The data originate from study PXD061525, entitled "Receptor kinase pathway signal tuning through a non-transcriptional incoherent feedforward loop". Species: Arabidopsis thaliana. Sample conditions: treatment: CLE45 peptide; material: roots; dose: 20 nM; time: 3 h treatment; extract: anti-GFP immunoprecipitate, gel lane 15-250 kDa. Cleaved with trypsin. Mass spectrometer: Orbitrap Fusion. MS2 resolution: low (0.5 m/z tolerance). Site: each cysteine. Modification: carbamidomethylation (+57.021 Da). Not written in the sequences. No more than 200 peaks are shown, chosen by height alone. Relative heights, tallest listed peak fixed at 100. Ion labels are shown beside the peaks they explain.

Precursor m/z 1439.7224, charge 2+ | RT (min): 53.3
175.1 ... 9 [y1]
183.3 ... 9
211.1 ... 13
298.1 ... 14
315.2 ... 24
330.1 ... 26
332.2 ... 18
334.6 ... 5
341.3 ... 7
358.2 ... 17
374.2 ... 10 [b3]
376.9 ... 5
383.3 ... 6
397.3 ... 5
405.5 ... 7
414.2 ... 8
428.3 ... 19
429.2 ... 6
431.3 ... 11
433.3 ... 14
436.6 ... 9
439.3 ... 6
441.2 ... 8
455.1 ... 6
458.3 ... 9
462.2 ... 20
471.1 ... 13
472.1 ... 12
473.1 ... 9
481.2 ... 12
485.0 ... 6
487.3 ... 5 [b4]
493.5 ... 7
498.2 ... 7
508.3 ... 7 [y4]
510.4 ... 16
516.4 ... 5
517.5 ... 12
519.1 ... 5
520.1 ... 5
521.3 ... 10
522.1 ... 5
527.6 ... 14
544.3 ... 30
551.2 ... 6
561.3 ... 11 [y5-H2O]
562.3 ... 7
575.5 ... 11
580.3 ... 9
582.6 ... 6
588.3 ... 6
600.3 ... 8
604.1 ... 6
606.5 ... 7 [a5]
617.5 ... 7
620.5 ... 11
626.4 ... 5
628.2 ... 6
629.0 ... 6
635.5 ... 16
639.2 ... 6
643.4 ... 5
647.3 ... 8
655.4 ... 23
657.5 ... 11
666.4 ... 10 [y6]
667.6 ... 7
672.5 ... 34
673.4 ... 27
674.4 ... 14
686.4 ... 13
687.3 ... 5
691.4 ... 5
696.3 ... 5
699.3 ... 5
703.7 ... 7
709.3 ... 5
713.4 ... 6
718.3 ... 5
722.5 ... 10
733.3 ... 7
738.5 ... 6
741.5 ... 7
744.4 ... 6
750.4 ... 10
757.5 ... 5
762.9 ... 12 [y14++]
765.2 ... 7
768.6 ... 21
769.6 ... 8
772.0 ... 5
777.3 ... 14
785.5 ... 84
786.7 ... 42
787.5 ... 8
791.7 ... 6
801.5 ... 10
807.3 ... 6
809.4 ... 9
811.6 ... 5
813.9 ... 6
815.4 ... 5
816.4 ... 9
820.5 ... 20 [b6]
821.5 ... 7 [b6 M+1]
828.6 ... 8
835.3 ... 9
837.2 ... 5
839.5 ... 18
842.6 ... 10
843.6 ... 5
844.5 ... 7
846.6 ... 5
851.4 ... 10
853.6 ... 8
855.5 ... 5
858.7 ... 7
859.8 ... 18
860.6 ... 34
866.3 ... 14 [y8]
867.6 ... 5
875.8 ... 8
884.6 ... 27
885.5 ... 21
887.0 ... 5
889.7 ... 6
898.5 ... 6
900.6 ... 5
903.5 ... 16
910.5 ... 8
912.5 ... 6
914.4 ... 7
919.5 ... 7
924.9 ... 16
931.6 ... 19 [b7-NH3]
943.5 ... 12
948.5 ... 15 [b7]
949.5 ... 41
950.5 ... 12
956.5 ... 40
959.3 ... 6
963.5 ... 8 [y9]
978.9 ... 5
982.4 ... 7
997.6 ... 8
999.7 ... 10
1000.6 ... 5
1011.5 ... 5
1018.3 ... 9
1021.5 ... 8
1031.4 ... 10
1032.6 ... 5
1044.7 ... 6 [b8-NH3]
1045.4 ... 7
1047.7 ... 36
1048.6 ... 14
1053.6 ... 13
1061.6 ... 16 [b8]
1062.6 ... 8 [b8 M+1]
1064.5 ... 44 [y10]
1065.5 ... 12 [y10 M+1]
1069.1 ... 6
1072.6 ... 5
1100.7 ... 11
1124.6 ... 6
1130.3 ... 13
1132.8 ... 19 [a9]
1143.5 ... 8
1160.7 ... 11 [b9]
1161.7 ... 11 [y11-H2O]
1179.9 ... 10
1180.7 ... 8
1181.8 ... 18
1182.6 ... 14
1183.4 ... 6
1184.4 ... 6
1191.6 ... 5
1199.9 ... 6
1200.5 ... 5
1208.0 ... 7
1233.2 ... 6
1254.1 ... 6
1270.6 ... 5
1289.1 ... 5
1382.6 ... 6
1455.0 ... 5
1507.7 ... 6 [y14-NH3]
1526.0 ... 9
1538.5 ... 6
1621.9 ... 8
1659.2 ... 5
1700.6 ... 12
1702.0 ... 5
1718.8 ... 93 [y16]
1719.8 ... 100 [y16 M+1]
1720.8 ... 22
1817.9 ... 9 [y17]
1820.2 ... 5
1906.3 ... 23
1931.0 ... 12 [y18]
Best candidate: YLPLFWQLVPPSEEDTPEASAAYVR
Posterior probability: 98%
Mods: none; Calculated monoisotopic mass: 2877.4225 Da; Error: +2.7 ppm; Matched intensity: 21%; Residues whose order the peaks leave open: Y1-P3, F5-W6, S12-D15, E18-A19, S20-A21, A22-V24